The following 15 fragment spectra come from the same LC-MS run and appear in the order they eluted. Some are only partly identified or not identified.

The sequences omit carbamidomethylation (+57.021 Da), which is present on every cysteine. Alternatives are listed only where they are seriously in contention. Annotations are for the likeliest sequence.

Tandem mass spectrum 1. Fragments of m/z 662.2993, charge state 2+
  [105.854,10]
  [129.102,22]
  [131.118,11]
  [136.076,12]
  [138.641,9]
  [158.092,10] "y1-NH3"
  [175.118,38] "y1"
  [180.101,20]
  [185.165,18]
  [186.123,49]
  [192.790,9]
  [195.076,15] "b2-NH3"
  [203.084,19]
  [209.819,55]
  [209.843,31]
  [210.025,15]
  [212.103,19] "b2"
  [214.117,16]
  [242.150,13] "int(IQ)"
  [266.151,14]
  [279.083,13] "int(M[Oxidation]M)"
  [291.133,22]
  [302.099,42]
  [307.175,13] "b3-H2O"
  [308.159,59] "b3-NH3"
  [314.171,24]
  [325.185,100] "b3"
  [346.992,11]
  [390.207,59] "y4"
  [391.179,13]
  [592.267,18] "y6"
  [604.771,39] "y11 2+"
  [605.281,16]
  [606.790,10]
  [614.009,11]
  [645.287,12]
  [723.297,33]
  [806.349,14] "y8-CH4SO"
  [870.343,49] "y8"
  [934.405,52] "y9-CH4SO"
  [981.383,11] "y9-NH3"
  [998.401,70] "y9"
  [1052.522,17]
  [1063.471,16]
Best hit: NPIQM[Oxidation]MSDSGAR selected as M+1 [0.75]; else NPIQMM[Oxidation]SDSGAR selected as M+1 [0.25]

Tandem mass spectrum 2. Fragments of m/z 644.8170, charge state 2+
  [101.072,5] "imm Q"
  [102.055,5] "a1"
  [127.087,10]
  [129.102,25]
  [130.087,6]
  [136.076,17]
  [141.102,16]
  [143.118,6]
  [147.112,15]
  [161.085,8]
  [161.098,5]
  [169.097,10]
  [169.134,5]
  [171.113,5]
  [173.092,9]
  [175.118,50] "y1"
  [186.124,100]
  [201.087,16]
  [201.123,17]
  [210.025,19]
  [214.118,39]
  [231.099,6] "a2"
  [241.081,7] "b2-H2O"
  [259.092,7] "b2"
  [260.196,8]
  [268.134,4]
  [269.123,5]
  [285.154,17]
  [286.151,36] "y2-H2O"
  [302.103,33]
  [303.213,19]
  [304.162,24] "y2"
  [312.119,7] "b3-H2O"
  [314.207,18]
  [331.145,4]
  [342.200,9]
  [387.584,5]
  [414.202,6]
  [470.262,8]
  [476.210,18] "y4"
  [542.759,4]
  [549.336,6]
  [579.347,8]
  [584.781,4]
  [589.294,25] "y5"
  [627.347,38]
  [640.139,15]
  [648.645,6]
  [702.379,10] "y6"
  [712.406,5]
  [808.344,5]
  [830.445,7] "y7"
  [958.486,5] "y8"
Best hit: EEAQQIIGDER selected as M+1 [0.99]
Calculated monoisotopic mass: 1286.6103 Da; Protein match: ATP-dependent DNA helicase RecG (BSQ49_07605, A0A3Q8CYU2); Order not shown by the fragments: G8-D9

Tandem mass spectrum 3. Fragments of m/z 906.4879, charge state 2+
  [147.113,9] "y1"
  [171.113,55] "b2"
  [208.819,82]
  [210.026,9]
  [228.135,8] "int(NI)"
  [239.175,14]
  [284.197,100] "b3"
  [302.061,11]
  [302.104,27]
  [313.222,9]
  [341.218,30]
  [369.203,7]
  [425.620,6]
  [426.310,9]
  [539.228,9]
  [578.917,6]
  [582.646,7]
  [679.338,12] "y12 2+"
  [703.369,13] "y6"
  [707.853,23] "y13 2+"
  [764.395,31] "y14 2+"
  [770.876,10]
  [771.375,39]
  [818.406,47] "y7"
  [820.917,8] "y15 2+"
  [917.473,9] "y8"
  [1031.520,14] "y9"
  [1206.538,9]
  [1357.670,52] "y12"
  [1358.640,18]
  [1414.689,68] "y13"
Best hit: VAIIGPTQNVDSNQNIK selected as M+1 [0.99]
Calculated monoisotopic mass: 1809.9585 Da; Protein match: Glycosyltransferase 2-like domain-containing protein (BSQ49_04350, A0A3S6QNG0); Order not shown by the fragments: V1-A2, P6-Q8, S12-I16

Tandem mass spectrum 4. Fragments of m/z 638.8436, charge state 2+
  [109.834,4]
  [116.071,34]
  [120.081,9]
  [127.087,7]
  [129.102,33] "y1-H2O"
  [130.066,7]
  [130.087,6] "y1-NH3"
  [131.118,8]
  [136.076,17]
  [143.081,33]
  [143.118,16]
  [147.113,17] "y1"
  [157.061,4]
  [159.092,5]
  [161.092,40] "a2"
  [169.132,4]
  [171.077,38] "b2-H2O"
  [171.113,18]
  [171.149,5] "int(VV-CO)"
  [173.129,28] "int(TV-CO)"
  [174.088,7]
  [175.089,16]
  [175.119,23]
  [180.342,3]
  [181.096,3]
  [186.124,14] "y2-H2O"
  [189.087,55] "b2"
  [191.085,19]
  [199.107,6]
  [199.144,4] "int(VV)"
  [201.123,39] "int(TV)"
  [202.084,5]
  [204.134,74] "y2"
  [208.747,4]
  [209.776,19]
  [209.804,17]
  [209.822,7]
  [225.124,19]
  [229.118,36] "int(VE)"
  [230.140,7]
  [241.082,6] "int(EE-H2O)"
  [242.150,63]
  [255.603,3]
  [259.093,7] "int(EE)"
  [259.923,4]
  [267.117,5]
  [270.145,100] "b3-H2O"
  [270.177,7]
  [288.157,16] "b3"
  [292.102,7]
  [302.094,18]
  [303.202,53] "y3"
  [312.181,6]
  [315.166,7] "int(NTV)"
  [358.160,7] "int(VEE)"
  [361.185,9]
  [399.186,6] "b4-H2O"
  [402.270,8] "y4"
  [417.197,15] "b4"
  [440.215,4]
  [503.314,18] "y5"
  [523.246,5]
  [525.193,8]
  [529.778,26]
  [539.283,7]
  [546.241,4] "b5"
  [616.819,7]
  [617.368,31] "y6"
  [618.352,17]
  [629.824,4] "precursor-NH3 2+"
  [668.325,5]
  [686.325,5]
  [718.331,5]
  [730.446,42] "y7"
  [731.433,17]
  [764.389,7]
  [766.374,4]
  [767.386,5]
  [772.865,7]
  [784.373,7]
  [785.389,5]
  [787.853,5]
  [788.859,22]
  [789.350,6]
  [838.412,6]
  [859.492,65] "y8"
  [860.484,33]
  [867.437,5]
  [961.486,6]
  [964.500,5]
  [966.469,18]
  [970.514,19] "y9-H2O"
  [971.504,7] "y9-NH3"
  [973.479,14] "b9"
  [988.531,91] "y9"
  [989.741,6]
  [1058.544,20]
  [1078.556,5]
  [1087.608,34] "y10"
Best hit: STVEELNTVVGK selected as M+1 [0.99]
Calculated monoisotopic mass: 1274.6718 Da; Protein match: Quinone-dependent D-lactate dehydrogenase (dld, A0A3Q8CZ26); Order not shown by the fragments: S1-T2

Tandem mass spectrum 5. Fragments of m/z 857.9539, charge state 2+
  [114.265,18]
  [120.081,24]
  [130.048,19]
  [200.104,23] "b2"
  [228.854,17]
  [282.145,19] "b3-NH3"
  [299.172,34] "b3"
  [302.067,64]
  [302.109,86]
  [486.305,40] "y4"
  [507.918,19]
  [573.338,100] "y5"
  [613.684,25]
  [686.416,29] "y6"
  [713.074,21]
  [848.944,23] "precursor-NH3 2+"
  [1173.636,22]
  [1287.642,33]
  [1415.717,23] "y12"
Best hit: QAVQDQQMVLSPTIR selected as M+1 [0.90]
Calculated monoisotopic mass: 1712.8880 Da; Protein match: ATP-dependent helicase/nuclease subunit A (addA, A0A3Q8C8E3); Order not shown by the fragments: Q1-A2, Q4-V9, P12-R15

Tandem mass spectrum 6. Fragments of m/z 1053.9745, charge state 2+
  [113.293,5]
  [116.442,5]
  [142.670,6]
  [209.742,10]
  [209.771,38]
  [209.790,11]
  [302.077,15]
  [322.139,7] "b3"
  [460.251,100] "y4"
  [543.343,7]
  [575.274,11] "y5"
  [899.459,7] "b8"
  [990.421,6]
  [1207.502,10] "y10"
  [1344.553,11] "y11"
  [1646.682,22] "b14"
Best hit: YGTLIDVHCDEIDDPSTR selected as M+1 [0.90]
Calculated monoisotopic mass: 2104.9371 Da; Protein match: Cytosine deaminase (BSQ49_04505, A0A3Q8CK31); Order not shown by the fragments: Y1-T3, L4-V7, C9-D13, P15-R18

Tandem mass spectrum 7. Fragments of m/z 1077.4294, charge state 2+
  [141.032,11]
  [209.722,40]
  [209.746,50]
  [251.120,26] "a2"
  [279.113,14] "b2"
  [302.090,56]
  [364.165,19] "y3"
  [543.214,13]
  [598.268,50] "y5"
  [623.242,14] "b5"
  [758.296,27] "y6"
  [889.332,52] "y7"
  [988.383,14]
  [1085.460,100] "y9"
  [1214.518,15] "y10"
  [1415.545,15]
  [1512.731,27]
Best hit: MFENTDSNEPVMCSFCGK selected as M+1 [0.90]
Calculated monoisotopic mass: 2151.8370 Da; Protein match: ATP-dependent Clp protease ATP-binding subunit ClpX (clpX, A0A3Q8CM39); Order not shown by the fragments: M1-F2, E3-T5, D6-N8, P10-V11, S14-F15, C16-K18

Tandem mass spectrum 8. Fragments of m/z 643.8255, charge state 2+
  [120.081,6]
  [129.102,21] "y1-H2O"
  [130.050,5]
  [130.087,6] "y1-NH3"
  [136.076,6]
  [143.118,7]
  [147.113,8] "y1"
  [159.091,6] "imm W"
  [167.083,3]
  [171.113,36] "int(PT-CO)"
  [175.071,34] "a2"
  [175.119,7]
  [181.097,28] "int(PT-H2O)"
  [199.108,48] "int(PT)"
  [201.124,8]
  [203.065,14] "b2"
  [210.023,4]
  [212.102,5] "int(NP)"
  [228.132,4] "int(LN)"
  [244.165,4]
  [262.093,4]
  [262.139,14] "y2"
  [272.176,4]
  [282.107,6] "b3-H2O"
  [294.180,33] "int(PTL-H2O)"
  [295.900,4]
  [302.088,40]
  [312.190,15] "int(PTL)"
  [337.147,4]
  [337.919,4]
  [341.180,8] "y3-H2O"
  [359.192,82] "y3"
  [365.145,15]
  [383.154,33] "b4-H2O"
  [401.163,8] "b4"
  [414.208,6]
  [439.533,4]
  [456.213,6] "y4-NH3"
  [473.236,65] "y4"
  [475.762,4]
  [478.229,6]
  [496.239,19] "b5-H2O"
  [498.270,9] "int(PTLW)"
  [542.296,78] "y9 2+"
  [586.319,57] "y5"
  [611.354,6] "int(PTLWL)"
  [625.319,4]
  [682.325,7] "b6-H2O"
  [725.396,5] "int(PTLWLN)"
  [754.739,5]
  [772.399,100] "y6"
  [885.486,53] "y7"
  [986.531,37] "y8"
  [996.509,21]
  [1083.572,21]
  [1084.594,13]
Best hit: DSPTLWLNPDK selected as M+1 [0.99]
Calculated monoisotopic mass: 1284.6350 Da; Protein match: Thymidylate synthase (thyA, A0A3Q8C9I6); Order not shown by the fragments: D1-S2

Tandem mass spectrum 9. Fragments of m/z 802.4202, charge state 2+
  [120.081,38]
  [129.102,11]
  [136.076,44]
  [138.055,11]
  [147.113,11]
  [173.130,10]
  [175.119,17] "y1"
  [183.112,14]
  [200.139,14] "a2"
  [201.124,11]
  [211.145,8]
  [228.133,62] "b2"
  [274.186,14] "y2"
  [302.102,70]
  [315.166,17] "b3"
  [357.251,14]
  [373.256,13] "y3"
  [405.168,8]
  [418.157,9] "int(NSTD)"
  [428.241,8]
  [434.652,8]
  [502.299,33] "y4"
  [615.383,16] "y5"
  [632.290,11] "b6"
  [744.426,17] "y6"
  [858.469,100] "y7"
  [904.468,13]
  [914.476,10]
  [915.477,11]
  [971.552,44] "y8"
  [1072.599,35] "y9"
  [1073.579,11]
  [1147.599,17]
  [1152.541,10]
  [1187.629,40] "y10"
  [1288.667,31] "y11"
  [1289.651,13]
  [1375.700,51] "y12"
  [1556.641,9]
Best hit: INSTDTLNELEVVR selected as M+1 [0.99]
Calculated monoisotopic mass: 1601.8261 Da; Protein match: 2-succinyl-5-enolpyruvyl-6-hydroxy-3-cyclohexene-1-carboxylate synthase (menD, A0A3S6QLV6); Order not shown by the fragments: I1-N2

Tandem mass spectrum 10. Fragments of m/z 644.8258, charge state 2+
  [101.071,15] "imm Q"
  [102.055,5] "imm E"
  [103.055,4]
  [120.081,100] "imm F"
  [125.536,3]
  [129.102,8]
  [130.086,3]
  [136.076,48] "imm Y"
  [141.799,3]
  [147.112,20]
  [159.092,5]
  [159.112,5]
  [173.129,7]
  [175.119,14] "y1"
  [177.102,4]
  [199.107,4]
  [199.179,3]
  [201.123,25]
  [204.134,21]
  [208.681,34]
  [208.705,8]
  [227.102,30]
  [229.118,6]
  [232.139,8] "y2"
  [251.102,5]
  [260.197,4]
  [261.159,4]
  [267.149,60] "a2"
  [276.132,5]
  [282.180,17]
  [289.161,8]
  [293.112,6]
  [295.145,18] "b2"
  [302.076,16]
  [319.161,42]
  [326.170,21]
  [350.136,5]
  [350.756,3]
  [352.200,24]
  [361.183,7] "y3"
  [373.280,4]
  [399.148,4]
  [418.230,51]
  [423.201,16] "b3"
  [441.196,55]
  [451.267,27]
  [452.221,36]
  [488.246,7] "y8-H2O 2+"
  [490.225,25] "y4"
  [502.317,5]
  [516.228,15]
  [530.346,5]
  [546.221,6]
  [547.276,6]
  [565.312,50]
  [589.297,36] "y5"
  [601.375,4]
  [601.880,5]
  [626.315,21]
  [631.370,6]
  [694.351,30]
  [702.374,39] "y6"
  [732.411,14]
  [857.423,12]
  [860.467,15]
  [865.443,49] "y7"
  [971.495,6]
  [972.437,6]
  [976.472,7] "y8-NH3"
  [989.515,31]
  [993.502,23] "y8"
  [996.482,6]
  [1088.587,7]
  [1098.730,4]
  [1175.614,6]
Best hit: FFQYLVEEGR selected as M+1 [0.99]
Calculated monoisotopic mass: 1286.6295 Da; Protein match: Tyrosine recombinase XerD (xerD, A0A3Q8CAW8); Order not shown by the fragments: none

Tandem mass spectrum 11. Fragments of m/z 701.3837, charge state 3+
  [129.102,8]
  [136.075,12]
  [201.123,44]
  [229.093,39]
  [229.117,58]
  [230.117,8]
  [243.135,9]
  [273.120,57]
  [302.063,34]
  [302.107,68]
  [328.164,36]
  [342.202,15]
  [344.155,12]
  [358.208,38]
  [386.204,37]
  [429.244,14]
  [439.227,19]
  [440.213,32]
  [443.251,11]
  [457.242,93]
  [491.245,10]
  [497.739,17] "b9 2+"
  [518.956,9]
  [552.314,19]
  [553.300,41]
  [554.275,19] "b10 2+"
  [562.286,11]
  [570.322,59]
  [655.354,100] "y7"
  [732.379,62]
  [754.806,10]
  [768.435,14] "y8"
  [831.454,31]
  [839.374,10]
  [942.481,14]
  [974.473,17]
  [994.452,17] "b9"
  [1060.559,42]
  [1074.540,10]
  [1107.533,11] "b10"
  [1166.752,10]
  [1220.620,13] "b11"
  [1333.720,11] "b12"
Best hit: HISDINEQGILLIPGGPATR selected as M+1 [0.70]; else anything else [0.30]

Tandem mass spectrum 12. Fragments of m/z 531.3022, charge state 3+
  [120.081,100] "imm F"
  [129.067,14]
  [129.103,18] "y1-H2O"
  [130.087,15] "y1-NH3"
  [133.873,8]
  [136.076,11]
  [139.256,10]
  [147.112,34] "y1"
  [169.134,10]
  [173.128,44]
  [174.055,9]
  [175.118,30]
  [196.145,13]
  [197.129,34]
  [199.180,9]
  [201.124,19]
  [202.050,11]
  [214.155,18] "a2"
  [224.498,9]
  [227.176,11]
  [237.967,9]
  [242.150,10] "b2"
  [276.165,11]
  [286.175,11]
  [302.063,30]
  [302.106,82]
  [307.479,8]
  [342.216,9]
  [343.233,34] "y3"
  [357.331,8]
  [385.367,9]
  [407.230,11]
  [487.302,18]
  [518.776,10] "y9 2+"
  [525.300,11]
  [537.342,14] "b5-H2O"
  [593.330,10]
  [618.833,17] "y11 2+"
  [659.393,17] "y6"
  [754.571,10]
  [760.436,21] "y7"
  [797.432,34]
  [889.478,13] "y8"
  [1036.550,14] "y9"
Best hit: QILSLFETGKMPVK selected as M+1 [0.99]
Calculated monoisotopic mass: 1589.8851 Da; Protein match: ATP-dependent zinc metalloprotease FtsH (ftsH, A0A3S6QMJ7); Order not shown by the fragments: Q1-I2, S4-L5, G9-M11, P12-V13

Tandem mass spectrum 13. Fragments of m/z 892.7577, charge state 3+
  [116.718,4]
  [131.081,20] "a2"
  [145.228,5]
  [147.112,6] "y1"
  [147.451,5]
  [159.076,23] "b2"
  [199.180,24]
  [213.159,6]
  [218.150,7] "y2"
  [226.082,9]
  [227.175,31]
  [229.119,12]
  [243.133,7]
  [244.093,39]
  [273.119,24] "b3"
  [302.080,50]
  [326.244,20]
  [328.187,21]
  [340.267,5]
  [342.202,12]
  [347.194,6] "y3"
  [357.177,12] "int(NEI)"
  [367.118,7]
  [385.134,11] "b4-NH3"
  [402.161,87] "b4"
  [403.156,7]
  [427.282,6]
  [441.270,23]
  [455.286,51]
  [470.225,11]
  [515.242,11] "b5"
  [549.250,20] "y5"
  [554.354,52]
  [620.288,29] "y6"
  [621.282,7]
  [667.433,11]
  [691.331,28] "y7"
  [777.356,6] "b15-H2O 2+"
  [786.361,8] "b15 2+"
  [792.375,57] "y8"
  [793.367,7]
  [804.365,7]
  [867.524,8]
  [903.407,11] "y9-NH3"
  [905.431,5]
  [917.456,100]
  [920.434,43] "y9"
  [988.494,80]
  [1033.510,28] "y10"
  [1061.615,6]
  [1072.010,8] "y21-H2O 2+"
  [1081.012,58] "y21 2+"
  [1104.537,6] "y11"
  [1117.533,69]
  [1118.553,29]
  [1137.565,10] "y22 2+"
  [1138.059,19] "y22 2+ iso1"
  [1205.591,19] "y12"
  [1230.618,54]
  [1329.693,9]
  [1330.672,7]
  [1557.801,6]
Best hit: SANEIGSDGLHNFQTAIQTAASDEAK selected as M+1 [0.99]
Calculated monoisotopic mass: 2674.2471 Da; Protein match: asparaginase (BSQ49_02925, A0A3S6QMQ1); Order not shown by the fragments: S1-A2, G6-Q14, S22-D23

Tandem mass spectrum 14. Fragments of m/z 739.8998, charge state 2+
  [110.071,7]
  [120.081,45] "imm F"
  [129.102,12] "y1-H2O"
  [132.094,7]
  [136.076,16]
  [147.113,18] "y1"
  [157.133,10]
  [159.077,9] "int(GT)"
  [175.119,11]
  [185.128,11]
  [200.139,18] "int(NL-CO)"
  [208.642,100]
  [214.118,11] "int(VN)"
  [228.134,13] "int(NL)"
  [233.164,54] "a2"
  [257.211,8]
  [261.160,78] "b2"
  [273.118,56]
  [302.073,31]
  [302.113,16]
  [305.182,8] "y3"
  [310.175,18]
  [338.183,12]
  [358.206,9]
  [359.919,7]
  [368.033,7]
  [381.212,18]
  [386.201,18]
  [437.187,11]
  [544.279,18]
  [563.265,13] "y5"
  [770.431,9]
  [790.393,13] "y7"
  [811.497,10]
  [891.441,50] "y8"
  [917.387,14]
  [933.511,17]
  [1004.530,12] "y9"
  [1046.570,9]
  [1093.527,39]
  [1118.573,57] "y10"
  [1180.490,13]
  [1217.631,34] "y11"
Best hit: LFVNLTNLEEGTK selected as M+1 [0.99]
Calculated monoisotopic mass: 1476.7824 Da; Protein match: Multidrug ABC transporter ATP-binding protein (BSQ49_01335, A0A3S6QMZ5); Order not shown by the fragments: L1-F2, N7-L8, G11-T12

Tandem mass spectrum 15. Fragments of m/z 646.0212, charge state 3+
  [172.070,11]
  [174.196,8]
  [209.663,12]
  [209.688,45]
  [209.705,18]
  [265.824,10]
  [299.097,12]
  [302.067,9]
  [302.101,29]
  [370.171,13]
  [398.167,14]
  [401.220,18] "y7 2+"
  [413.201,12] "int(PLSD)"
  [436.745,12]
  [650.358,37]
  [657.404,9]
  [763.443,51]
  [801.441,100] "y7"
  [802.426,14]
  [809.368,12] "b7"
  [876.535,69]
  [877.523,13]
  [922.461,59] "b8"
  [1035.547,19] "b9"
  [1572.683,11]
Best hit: LHLSNDELLVPLSDIEK selected as M+1 [0.85]; else anything else [0.15]
Calculated monoisotopic mass: 1934.0361 Da; Protein match: Ribonuclease J (rnj, A0A3Q8CYS2); Order not shown by the fragments: L1-E7, P11-K17

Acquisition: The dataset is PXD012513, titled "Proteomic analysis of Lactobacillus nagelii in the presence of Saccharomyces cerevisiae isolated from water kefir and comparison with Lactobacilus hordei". The sample: organism: Liquorilactobacillus hordei; strain: TMW 1.1822; material: whole culture cells; treatment: none (single culture); time: 10 hour; medium: water kefir medium. Cleavage enzyme: trypsin. Spectra from Q Exactive HF, fragmentation method HCD.